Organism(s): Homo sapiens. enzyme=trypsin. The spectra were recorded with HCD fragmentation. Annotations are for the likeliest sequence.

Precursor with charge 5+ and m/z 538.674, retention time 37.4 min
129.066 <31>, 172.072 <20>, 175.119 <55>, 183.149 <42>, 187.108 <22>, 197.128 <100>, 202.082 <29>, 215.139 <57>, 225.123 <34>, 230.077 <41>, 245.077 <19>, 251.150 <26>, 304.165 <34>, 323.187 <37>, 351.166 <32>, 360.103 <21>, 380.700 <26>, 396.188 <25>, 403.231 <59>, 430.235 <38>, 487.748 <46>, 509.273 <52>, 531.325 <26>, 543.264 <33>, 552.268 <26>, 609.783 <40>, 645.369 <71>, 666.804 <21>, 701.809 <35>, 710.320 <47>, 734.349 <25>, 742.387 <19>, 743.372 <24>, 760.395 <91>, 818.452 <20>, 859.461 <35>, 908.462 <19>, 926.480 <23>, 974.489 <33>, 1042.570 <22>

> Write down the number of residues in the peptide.
24 residues in total.

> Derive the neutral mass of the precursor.
Using (m/z − 1.00728) × 5, the mass is 2688.334 Da.

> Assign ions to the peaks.
  172.07 internal GN
  175.12 y1
  187.11 internal SV
  197.13 internal VP
  202.08 internal SN
  215.14 a2
  225.12 b2-H2O
  230.08 internal ND
  245.08 internal DE
  251.15 internal LH
  323.19 y5++
  360.10 internal DED
  380.70 y6++
  396.19 b4-H2O
  403.23 y3
  430.24 y7++
  487.75 y8++
  509.27 b5-H2O
  531.33 y4
  543.26 y9-H2O++
  552.27 y9++
  609.78 y10++
  645.37 y5
  666.80 y11++
  701.81 y12-NH3++
  710.32 y12++
  742.39 y6-H2O
  743.37 y6-NH3
  760.40 y6
  859.46 y7
  974.49 y8
  1042.57 b10-H2O

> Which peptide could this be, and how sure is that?
EIGNLLHPSVPISNDEDVDNKVER
How sure: 99%
Also possible: n/a

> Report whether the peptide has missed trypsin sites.
1, on the C-terminal side of K21.

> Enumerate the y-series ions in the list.
y1, y3, y4, y5, y6, y7, y8, y9, y10, y11 and y12.

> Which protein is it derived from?
Serine--tRNA ligase, cytoplasmic (SARS1, P49591), residues 134 to 157.